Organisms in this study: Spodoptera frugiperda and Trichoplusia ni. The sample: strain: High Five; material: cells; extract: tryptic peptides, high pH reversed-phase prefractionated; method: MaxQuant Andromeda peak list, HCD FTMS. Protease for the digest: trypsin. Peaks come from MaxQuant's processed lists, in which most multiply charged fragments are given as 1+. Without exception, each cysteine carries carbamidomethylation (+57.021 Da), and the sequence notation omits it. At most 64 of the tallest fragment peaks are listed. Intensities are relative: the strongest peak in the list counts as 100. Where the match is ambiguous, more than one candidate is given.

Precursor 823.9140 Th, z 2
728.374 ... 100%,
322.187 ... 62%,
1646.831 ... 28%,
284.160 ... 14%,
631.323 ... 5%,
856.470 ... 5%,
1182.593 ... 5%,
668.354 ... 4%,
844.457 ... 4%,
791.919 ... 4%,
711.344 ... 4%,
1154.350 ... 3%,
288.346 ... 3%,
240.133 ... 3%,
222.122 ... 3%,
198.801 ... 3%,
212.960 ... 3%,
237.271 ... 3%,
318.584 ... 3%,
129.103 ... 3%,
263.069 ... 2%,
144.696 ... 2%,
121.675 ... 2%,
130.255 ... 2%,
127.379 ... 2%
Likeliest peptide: VTTVDM[Oxidation]QKPPPDFR
Reliability: 90%
Other candidates: nothing close
PTMs: oxidation on M6 | Molecular formula: C72H115N19O23S | Monoisotopic mass: 1645.8134 Da | Error: +0.0 ppm | Intensity explained: 85% | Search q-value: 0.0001 | Neutral mass: 1645.813 Da | Residues whose order the peaks leave open: V1-Q7, P10-D12, F13-R14
Peak identities:
int DM[Oxidation] 263.069
b3-H2O 284.160
y2 322.187
y5 631.323
y6-NH3 711.344
y6 728.374
precursor-CH4SO++ 791.919
y7 856.470
y10-CH4SO 1182.593
precursor 1646.831